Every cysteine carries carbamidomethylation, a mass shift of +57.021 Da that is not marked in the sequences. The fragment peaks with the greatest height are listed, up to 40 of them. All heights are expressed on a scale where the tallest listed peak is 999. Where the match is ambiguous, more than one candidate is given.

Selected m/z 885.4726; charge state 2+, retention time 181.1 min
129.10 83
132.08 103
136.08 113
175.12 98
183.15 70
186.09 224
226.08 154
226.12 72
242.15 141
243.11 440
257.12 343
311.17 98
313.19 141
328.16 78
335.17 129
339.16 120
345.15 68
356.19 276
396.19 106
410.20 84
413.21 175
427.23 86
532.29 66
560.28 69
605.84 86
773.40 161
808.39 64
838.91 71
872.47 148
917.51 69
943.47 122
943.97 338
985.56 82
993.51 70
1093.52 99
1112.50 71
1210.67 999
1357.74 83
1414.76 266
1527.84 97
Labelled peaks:
- y1 +R, 175.12
- y6, 773.40
- y7 +V, 872.47
- y8 +I, 985.56
- y10 +PQ, 1210.67
- y10^2, 605.84
- y11 +F, 1357.74
- y12 +G, 1414.76
- y13 +L, 1527.84
- b2 +NQ, 243.11
- b3 +L, 356.19
- b4 +G, 413.21
- b5 +F, 560.28
- b2-NH3, 226.08
- b3-NH3, 339.16
- b4-NH3, 396.19
- a5, 532.29
- int NA, 186.09
- int PQ, 226.12
- int QL, 242.15
Sequences that fit:
  NQLGFPQIVWQNAVR (confidence 99%)
PTMs: none; Elemental formula: C81H124N24O21; Calculated monoisotopic mass: 1768.9373 Da; Precursor error: -3.7 ppm; Explained intensity: 63%; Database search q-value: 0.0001; Neutral mass: 1768.931 Da

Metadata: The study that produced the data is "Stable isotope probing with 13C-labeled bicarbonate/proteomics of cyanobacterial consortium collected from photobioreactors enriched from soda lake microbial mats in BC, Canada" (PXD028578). Recorded for this sample: organism: cyanobacterial consortium (Candidatus Phormidium alkaliphilum with heterotrophic bacteria); material: cell pellet; treatment: 13C-bicarbonate (2% 13C); setting: stirred photobioreactor, 16:8 h light:dark. The enzyme used for digestion was trypsin. Instrument = Q Exactive; fragmentation = HCD.